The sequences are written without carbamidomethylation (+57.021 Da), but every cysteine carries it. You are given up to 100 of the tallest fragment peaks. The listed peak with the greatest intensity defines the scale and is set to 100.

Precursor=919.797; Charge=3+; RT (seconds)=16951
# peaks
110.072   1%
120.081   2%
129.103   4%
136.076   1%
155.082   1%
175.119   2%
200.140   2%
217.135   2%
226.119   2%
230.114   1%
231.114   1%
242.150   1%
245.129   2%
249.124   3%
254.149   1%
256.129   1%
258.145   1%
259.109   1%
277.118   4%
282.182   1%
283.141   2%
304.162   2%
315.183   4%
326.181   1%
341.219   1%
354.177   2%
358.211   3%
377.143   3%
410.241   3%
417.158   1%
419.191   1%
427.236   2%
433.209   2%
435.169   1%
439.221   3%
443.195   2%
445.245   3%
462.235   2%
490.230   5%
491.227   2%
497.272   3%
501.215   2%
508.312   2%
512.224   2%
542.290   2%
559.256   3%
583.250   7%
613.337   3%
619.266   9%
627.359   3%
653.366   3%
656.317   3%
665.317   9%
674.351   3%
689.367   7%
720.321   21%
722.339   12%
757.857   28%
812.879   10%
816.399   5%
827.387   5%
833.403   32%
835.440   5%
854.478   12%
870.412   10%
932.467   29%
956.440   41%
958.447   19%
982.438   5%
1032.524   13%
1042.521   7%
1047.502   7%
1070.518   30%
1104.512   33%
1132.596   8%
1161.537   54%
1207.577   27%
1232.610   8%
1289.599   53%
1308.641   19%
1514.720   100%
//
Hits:
  EFLPFLSPALQPGAGAGGDVLTGEEER - near certain, 98%
Mods: none | Molecular formula: C123H189N31O41 | Calculated mass: 2756.3657 Da | Explained intensity: 58% | Cleavages seen: 13 of 26 | Observed mass: 2756.369 Da | Residues whose order the peaks leave open: E1-F2, L3-Q11, P12-A14, G15-A16, G23-E24
Peak assignments: 120.081 F immonium | 155.082 int PG | 175.119 y1 | 217.135 int PF-CO | 226.119 int QP | 242.150 int LQ | 245.129 int PF | 249.124 a2 | 256.129 int SPA | 259.109 b2-H2O | 277.118 b2 | 282.182 int PAL | 283.141 int QPG | 304.162 y2 | 354.177 int QPGA | 358.211 int FLP | 410.241 int PALQ | 433.209 y3 | 445.245 int PFLS | 613.337 int PFLSPA | 619.266 y5 | 720.321 y6 | 757.857 y16++ | 812.879 y17-H2O++ | 833.403 y7 | 932.467 y8 | 1047.502 y9 | 1104.512 y10 | 1161.537 y11 | 1232.610 y25-NH3++ | 1289.599 y13 | 1514.720 y16

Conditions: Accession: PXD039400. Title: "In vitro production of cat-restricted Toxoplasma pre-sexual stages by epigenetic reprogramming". The study's record names Homo sapiens and Toxoplasma gondii RH. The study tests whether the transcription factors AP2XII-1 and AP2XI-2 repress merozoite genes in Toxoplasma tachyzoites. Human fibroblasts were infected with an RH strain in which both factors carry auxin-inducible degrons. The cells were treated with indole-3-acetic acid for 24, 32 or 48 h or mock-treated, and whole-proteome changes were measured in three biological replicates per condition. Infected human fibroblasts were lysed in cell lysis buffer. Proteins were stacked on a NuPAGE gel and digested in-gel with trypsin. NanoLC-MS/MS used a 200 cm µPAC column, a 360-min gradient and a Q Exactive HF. Sample details: strain: RH AP2XII-1 mAID / AP2XI-2 mAID; material: infected human foreskin fibroblast cells; genotype: AP2XII-1 and AP2XI-2 conditional double knockdown (auxin-inducible degron); treatment: indole-3-acetic acid (AP2 depletion); time: 48 h; medium: DMEM with 10% fetal bovine serum. The sample was digested using trypsin. MS used: Q Exactive HF.